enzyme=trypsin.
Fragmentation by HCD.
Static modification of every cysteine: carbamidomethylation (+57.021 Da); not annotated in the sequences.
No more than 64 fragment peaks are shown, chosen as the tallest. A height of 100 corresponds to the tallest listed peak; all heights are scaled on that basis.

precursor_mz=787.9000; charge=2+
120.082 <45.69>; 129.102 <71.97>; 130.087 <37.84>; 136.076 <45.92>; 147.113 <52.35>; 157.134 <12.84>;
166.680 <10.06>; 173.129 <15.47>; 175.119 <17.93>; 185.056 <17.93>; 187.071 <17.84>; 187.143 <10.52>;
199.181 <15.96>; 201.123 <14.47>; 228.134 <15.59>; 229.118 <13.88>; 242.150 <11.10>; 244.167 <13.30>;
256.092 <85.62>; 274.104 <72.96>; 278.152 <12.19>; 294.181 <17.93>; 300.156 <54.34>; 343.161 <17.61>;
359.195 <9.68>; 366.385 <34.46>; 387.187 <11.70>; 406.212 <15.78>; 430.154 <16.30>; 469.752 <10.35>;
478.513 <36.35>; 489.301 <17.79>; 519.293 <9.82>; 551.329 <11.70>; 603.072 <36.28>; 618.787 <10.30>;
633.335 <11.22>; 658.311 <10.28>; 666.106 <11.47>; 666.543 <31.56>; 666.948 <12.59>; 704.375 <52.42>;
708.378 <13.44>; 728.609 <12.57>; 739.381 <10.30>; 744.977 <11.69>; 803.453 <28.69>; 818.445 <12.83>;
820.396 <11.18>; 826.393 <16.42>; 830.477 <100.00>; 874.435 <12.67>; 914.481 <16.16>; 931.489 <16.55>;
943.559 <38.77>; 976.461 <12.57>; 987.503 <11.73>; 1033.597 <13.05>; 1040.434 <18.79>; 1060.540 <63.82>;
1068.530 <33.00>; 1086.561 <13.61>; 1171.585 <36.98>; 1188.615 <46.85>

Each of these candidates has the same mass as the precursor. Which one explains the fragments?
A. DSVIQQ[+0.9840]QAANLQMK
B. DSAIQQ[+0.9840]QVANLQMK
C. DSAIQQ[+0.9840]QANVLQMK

Answer: B
b and y ions matched to peaks: 6 for A, 12 for B and 10 for C.

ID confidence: strong, 95%
Annotated peaks: 147.113 [y1], 278.152 [y2], 406.212 [y3], 519.293 [y4], 633.335 [y5], 704.375 [y6], 803.453 [y7], 931.489 [y8], 1060.540 [y9], 1188.615 [y10], 274.104 [b3], 387.187 [b4], 129.102 [y1-H2O], 130.087 [y1-NH3], 914.481 [y8-NH3], 1171.585 [y10-NH3], 185.056 [b2-H2O], 256.092 [b3-H2O], 359.195 [a4]